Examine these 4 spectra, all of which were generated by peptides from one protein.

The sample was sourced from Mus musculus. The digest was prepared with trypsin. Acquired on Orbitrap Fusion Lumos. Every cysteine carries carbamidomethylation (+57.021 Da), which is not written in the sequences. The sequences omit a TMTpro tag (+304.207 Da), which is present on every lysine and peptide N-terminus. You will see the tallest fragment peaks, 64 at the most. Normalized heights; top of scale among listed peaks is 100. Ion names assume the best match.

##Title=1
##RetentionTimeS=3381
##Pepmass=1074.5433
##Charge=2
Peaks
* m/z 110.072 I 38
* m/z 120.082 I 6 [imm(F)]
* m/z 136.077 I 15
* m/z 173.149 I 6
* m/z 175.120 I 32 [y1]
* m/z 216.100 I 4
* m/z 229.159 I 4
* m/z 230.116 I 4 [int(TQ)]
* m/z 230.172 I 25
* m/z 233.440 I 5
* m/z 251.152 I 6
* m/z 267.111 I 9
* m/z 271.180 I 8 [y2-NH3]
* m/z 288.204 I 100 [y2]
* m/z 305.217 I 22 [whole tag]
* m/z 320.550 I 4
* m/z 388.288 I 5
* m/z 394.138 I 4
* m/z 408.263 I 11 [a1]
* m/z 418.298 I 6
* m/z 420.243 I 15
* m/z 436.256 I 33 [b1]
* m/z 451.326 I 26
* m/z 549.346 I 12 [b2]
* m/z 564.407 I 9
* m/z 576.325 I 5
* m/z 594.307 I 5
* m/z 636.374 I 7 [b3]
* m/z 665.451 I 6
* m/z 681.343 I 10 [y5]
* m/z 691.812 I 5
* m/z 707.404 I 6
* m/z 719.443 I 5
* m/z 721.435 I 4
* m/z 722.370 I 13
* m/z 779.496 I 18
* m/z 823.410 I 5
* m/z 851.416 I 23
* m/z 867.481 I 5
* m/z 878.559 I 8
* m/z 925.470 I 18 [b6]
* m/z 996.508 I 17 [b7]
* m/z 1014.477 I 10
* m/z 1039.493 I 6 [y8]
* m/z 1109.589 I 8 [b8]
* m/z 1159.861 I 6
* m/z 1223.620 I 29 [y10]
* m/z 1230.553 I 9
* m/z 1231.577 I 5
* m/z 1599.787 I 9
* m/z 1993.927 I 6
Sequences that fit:
1) MISSSDAITQEFMDLR	0.99

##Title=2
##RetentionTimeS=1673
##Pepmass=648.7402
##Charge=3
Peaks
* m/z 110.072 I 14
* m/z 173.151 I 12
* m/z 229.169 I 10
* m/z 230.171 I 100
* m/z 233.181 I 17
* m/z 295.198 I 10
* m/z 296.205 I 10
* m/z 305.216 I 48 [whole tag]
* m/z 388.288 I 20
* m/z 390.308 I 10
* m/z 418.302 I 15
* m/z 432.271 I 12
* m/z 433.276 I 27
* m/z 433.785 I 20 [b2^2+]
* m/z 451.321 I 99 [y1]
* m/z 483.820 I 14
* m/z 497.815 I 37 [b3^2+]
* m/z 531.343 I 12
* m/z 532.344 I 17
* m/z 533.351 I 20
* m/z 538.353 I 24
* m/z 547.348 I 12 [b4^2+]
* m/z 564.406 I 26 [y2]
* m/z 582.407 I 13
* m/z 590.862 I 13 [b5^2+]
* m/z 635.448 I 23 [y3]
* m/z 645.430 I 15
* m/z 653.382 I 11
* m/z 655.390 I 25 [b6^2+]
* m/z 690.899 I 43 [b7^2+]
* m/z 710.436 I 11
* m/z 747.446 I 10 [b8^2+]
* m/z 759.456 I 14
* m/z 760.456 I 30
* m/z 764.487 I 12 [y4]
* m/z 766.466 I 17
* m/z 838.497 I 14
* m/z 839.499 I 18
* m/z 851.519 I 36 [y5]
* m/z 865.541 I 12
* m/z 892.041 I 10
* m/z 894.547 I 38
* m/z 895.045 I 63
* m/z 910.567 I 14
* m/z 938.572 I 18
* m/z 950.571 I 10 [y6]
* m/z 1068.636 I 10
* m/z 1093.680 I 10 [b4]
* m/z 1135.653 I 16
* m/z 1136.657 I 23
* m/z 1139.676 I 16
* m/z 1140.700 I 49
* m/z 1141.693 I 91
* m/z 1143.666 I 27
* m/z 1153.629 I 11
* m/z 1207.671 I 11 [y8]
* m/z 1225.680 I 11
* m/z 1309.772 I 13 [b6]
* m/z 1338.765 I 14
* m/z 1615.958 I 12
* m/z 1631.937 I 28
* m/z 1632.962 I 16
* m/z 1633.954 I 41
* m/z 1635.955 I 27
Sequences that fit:
1) KEQVSEAIK	0.99

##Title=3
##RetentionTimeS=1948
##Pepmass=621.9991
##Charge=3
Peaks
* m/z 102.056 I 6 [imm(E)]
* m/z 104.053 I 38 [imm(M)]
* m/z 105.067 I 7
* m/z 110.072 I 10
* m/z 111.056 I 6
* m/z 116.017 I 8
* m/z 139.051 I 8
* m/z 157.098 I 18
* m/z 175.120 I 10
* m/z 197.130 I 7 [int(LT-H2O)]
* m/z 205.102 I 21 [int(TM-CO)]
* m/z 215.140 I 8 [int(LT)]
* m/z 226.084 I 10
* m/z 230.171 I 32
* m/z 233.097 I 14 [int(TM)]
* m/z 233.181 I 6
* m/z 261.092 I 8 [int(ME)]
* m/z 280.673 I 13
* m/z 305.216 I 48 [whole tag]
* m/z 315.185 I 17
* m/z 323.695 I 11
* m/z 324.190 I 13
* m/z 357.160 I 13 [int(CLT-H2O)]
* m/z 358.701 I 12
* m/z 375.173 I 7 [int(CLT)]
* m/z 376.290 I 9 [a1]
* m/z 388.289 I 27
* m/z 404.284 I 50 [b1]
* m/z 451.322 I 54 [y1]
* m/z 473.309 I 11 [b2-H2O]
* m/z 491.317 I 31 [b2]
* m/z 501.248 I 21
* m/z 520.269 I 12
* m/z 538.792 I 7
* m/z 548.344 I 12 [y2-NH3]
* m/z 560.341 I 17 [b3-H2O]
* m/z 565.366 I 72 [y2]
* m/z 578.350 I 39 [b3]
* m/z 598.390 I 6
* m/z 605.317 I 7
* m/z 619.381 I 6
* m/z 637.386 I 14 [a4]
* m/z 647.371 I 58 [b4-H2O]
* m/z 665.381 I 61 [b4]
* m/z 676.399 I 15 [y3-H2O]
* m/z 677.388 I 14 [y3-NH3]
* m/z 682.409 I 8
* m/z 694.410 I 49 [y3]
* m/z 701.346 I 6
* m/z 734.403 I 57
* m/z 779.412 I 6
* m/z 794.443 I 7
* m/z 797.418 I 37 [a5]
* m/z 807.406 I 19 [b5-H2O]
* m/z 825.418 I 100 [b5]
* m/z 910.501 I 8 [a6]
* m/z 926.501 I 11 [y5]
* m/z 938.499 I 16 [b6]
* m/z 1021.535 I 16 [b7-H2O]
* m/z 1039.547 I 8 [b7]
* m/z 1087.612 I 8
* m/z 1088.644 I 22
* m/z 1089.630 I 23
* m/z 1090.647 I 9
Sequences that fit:
1) VSSSCLTMENK	0.99

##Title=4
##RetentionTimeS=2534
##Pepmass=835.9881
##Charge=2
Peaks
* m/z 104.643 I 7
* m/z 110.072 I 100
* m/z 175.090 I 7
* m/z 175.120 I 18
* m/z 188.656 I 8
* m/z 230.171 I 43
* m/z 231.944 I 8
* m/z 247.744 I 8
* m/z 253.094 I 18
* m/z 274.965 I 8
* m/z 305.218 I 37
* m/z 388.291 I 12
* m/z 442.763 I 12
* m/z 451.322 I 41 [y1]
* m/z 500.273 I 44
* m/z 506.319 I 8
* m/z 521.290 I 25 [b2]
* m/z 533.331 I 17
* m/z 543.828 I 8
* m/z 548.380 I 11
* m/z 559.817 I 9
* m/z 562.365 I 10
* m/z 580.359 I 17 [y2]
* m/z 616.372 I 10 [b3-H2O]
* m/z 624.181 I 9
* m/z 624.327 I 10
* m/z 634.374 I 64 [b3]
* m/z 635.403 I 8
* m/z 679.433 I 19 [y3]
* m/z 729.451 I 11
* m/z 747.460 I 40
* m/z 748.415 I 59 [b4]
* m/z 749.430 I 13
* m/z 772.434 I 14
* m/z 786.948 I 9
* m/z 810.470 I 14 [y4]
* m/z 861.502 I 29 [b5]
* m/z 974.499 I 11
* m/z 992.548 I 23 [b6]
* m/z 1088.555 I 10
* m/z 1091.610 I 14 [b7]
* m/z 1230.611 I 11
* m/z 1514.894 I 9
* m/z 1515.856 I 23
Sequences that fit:
1) SELNLMVEK	0.99

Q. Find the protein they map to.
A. Microtubule-actin cross-linking factor 1, isoforms 1/2/3/4 (Macf1, Q9QXZ0).